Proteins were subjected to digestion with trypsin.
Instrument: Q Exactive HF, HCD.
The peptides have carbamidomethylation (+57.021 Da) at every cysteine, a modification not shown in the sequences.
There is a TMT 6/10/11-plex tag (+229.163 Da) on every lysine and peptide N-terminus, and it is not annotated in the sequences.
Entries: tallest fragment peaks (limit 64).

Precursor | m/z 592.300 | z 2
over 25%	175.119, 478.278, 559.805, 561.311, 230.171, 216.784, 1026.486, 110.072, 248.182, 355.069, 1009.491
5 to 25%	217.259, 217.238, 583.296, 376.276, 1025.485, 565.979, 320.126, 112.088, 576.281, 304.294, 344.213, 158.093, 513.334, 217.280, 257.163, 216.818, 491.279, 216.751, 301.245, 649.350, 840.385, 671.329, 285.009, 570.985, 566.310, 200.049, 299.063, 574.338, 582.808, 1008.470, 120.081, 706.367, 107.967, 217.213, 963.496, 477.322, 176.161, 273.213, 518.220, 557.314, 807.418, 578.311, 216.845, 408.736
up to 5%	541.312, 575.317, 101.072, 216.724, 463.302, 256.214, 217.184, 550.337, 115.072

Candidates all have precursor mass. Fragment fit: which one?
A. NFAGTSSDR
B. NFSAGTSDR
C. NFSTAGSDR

The answer is NFSAGTSDR, option B. Matched ions (b and y): 6 for A, 9 for B and 7 for C.

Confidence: confident, 99%
Fragment matches: 175.119 [y1]; 840.385 [y8]; 344.213 [b1]; 491.279 [b2]; 578.311 [b3]; 649.350 [b4]; 706.367 [b5]; 807.418 [b6]; 1009.491 [b8]; 158.093 [y1-NH3]; 518.220 [y5-NH3]; 583.296 [prec-H2O^2+]; 112.088 [imm(R-NH3)]; 120.081 [imm(F)]; 230.171 [cleaved tag]